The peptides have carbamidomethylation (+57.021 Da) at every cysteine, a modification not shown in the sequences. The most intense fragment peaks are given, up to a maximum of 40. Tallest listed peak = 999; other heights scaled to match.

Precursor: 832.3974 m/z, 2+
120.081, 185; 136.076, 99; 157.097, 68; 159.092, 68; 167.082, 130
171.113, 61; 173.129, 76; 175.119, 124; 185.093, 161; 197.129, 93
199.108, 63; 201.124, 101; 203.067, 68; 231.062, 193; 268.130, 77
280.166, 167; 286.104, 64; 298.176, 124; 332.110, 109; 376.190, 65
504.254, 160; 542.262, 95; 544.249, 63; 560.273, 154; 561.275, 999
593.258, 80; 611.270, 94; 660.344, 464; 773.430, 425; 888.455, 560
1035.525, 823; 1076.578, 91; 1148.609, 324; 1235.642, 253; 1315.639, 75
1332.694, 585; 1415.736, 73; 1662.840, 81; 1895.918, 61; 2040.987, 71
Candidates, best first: {"DDTPSLFDLVGSQNR": "99%"}
Calculated mass: 1662.7849 Da
Error: -2.8 ppm
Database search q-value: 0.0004
Taxon: Sordaria macrospora
Termini: one end was not made by the enzyme
Ions assigned: y5+ at 561.275, y9+ at 1035.525, y12+ at 1332.694, y8+ at 888.455, y6+ at 660.344, y7+ at 773.430, y10+ at 1148.609, y11+ at 1235.642, b2+ at 231.062, immonium F at 120.081, int PSL-H2O at 280.166, int PS at 185.093, y4+ at 504.254, int PSLFD at 560.273, int PS-H2O at 167.082, int PSL at 298.176, y1+ at 175.119, b3+ at 332.110, int SL at 201.124, b6-H2O+ at 611.270, int SL-CO at 173.129, y13-H2O+ at 1415.736, int VG at 157.097, a2+ at 203.067, int LFD at 376.190, int TP at 199.108, y5-NH3+ at 544.249, int TP-CO at 171.113

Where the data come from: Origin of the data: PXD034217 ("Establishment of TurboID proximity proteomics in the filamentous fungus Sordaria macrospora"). The sample originates from Sordaria macrospora. The sample: material: mycelium; medium: Sordaria Westergaard's medium with 50 nM biotin and 40 mg/L arginine; time: 4 days growth; treatment: biotin boost 10 µM, 30 min; extract: biotin affinity purification (Strep-Tactin). Enzyme: trypsin. Instrument = Q Exactive HF. Processing: isotope clusters collapsed and converted to charge 1; other peaks left as measured.